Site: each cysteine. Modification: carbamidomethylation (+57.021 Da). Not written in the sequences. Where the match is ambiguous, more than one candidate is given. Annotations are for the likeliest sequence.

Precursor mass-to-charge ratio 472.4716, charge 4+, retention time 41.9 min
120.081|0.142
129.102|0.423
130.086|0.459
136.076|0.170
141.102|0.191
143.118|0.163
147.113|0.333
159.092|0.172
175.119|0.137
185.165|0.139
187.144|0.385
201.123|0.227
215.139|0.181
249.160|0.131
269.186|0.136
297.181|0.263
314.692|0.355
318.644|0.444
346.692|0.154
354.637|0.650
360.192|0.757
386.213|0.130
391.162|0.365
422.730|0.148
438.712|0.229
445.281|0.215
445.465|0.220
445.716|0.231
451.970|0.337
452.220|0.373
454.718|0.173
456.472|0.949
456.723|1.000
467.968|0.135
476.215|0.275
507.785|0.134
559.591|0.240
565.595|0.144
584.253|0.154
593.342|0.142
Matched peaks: no assignments
ID: unknown
Precursor neutral mass: 1885.857 Da

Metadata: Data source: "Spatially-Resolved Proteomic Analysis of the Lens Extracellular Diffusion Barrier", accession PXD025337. The sample under study is from Bos taurus. Sample details: material: lens cortex (laser capture microdissected). Peptides were generated by digestion with trypsin. The mass spectrometer used was Q Exactive Plus, with HCD as the fragmentation method.